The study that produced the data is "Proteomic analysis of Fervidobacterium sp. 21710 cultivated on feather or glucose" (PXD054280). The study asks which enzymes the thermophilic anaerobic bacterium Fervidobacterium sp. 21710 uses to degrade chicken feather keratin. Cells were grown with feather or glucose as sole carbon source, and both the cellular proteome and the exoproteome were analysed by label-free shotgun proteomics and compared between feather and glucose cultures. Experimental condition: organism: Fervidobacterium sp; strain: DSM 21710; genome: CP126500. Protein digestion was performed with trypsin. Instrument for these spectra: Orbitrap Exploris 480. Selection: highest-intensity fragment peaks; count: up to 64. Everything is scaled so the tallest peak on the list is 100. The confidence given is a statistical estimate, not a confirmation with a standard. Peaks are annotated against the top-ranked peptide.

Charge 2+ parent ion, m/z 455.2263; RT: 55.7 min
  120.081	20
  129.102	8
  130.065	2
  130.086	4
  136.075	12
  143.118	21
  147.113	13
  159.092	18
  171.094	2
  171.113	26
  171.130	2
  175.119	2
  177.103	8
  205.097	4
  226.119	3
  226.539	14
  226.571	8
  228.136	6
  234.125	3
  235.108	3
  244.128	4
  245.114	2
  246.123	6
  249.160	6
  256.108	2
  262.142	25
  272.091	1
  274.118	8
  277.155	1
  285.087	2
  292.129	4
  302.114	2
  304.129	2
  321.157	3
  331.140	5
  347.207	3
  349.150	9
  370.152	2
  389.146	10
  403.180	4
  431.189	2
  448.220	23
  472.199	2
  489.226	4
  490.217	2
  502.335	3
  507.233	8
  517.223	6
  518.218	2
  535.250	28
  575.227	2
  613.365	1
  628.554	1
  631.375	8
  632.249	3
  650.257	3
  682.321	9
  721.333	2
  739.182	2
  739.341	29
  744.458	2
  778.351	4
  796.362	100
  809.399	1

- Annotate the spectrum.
  147.11 = y1 +K | 262.14 = y2 +D | 448.22 = y3 +W | 535.25 = y4 +S | 682.32 = y5 +F | 739.34 = y6 +G | 796.36 = y7 +G | 171.11 = b2 +LG | 228.14 = b3 +G | 129.10 = y1-H2O | 130.09 = y1-NH3 | 244.13 = y2-H2O | 245.11 = y2-NH3 | 431.19 = y3-NH3 | 721.33 = y6-H2O | 778.35 = y7-H2O | 143.12 = a2 | 177.10 = GF-CO internal | 205.10 = GF internal | 235.11 = FS internal | 246.12 = SW-CO internal | 256.11 = SW-H2O internal | 274.12 = SW internal | 292.13 = GFS internal | 302.11 = WD internal | 349.15 = GGFS internal | 389.15 = SWD internal | 120.08 = imm F | 159.09 = imm W

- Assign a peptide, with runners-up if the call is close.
  LGGFSWDK
Posterior probability: 0.99

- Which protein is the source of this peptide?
  Peptide ABC transporter substrate-binding protein (JM64_06400, A0A172T3M8, Fervidobacterium pennivorans), residues 383 to 390 (not unique: other genes encoding it, 6).